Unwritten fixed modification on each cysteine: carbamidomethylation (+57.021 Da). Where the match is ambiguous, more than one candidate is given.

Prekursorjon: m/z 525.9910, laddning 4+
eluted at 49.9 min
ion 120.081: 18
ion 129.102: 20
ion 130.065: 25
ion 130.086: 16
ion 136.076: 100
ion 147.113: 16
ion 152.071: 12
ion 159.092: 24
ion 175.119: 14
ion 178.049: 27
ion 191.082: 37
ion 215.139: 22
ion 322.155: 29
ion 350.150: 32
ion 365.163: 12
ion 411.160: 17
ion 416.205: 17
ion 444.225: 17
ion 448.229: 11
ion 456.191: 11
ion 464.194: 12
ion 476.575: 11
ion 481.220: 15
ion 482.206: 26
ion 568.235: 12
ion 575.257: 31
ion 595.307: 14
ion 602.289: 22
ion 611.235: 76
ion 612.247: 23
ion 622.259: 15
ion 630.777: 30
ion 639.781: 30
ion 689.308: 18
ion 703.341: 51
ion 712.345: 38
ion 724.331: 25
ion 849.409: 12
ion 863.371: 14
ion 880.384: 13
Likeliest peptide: (+43.01)-THEAEIVEGENHTYCIR (0.90)
Mods: carbamylation on the N-terminus; Formula: C87H133N27O32S; Precursor mass error: +0.9 ppm; Bonds covered: 10 of 16; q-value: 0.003; Protein match: Filamin-A (FLNA, P21333); Location: 2185-2201; Measured neutral mass: 2099.935 Da
Peak annotations:
136.08	imm(Y)
611.24	b5+
712.35	y5+
575.26	y9++
639.78	y10++
630.78	y10-H2O++
482.21	b4+
724.33	b6+
689.31	y11++
411.16	b3+
416.21	y6-H2O++
175.12	y1+
464.19	b4-H2O+
849.41	y6+
448.23	y3+

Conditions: Taxonomy: Homo sapiens. Sample details: material: L-PRF conditioned medium; extract: conditioned medium, 3 kDa ultrafiltration. Proteolysis was carried out with trypsin. Acquisition: HCD on LTQ Orbitrap Elite.